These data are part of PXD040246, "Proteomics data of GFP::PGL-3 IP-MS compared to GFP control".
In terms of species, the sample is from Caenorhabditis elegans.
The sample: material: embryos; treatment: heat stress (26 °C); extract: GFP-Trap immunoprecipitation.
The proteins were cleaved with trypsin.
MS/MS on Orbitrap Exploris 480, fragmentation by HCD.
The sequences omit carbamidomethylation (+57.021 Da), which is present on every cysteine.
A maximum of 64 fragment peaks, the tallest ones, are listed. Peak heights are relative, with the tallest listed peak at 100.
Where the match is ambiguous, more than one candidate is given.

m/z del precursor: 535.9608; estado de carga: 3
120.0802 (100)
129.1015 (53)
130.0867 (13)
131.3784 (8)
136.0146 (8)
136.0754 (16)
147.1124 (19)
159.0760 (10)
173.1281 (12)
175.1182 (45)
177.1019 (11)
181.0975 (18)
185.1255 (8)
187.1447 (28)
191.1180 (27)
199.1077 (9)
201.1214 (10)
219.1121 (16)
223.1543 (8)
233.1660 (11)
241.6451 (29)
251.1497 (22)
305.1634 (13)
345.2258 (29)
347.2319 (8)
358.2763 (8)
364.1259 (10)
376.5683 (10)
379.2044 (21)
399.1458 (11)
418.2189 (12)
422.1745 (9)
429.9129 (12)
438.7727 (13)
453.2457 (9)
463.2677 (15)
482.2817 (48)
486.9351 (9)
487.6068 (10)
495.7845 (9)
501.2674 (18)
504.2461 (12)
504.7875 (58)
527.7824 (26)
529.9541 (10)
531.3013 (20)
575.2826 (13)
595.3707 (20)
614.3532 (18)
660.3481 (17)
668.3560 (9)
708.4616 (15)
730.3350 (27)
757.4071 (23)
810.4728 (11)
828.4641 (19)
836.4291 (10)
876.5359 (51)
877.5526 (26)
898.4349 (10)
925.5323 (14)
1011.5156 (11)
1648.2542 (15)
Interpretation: FATCHLPALIHVAR (high)
Modified residues: only the fixed ones | Molecular formula: C73H116N22O17S | Theoretical neutral mass: 1604.8610 Da | Error: -0.2 ppm | Bonds covered: 8 of 13 | Measured neutral mass: 1604.861 Da
Peak annotations:
120.08 imm(F)
175.12 y1
191.12 a2
219.11 b2
241.65 y4(2+)
345.23 y3
399.15 internal-TCH
438.77 y8(2+)
482.28 y4
486.94 y13(3+)
529.95 prec-18(3+)
595.37 y5
708.46 y6
730.34 b6
876.54 y8
898.43 b8
1011.52 b9